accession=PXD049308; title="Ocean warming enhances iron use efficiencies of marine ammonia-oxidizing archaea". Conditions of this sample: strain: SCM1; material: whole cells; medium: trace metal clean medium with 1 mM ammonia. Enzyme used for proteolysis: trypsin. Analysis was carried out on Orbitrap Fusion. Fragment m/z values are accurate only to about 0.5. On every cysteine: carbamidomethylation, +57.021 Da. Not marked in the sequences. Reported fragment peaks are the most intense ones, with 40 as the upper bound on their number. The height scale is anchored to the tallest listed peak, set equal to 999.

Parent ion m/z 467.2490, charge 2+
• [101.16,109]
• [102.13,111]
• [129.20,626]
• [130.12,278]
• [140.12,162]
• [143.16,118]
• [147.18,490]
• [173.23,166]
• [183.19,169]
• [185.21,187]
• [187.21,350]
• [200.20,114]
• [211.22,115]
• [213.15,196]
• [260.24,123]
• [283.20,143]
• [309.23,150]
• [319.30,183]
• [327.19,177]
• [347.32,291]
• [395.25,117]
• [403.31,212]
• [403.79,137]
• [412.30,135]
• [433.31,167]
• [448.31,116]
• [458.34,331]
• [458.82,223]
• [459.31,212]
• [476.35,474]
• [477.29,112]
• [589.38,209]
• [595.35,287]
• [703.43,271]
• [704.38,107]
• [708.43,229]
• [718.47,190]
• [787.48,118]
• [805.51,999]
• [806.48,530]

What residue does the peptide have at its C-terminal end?
That is lysine (K).

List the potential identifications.
1) ETNIESIK [99%]

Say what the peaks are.
129.20: y1-H2O+; 147.18: y1+; 476.35: y4+; 458.34: precursor-H2O++; 347.32: y3+; 703.43: y6+; 589.38: y5+; 213.15: b2-H2O+; 327.19: b3-H2O+; 260.24: y2+; 787.48: b7+; 477.29: y4+ isotope; 102.13: a1+; 704.38: y6+ isotope

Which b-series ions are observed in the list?
b7.